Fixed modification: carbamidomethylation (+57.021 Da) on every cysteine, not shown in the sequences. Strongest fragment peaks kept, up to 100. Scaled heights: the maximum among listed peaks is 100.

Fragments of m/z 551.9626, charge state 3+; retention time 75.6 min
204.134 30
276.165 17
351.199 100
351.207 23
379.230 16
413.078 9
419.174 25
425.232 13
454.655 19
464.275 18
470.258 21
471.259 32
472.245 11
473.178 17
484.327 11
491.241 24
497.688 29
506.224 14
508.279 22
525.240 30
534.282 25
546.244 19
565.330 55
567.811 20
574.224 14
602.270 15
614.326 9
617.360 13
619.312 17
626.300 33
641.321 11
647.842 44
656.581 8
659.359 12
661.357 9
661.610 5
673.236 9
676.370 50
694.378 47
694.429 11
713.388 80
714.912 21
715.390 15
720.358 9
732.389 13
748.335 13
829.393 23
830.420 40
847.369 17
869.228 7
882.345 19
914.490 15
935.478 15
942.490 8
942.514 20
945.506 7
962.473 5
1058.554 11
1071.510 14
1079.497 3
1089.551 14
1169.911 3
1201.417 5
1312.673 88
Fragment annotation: 204.134 y(2) +GK, 351.199 y(3) +F, 565.330 y(5) +TI, 694.378 y(6) +E, 1312.673 y(11), 713.388 y(12)²⁺ +I, 617.360 b(5), 732.389 b(6) +D, 1089.551 b(9) +DLE, 676.370 y(6)-H2O, 647.842 y(11)-H2O²⁺, 471.259 b(4)-H2O, 829.393 b(7)-H2O, 942.490 b(8)-H2O, 472.245 b(8)-NH3²⁺, 506.224 internal-FKDD
Plausible peptides:
#1 EVIFKDDLETIFGK (0.99)
Modifications: none | Formula: C77H120N16O24 | Matched intensity: 45% | Backbone bonds with an ion: 8 of 13 | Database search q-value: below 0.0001 | Taxon: Flavobacterium johnsoniae | Stretches of unproven order: E1-V2, F4-K5, D7-L8, T10-I11, G13-K14

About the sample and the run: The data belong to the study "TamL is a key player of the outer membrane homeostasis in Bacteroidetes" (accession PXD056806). The analysed material came from Flavobacterium johnsoniae. Recorded for this sample: medium: CYE medium. Proteins were subjected to digestion with trypsin. Data were collected on timsTOF Pro.